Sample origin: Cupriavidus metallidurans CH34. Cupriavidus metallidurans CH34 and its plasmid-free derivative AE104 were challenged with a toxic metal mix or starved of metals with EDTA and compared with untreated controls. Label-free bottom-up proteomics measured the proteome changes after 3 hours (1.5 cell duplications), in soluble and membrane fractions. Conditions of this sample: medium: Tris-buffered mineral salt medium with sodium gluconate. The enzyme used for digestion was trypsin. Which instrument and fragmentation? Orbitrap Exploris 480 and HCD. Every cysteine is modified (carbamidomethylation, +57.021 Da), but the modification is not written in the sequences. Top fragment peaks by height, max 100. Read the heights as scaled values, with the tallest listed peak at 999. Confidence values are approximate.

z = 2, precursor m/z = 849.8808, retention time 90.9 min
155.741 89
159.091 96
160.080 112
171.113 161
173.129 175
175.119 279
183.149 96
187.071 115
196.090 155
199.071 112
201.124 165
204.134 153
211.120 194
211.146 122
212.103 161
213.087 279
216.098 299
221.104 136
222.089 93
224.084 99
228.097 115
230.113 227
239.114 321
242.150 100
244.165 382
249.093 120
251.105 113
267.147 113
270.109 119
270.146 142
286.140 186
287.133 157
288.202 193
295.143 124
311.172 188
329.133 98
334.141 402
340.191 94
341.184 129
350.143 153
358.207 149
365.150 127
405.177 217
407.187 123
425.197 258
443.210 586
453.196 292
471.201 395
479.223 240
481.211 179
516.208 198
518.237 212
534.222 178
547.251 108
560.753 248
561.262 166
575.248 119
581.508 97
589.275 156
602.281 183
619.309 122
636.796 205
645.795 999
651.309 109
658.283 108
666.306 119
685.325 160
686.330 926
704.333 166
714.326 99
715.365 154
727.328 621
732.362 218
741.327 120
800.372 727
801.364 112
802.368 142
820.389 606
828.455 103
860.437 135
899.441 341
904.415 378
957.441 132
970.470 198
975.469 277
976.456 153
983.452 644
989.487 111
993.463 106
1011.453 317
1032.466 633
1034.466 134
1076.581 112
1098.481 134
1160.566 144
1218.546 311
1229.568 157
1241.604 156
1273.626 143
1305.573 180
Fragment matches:
y12	1032.47
b3	334.14
y10	904.42
y13	1218.55
y1	175.12
y11-H2O++	479.22
y8	732.36
b4	481.21
y11-H2O	957.44
b2	187.07
imm. W	159.09
Likeliest peptide: ADFFWGAGDAAGETAGR
Posterior probability: 0.90
Modified residues: none | Calculated mass: 1697.7434 Da | Mass error: +2.1 ppm | Intensity explained: 14% | Bonds covered: 7 of 16 | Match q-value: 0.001 | Protein match: peptidoglycan lytic exotransglycosylase (mltA, Q1LII1) | Protein positions: 352-368 | Measured neutral mass: 1697.747 Da | Order taken from the database: A1-D2, G6-A7, G8-D9, A10-G16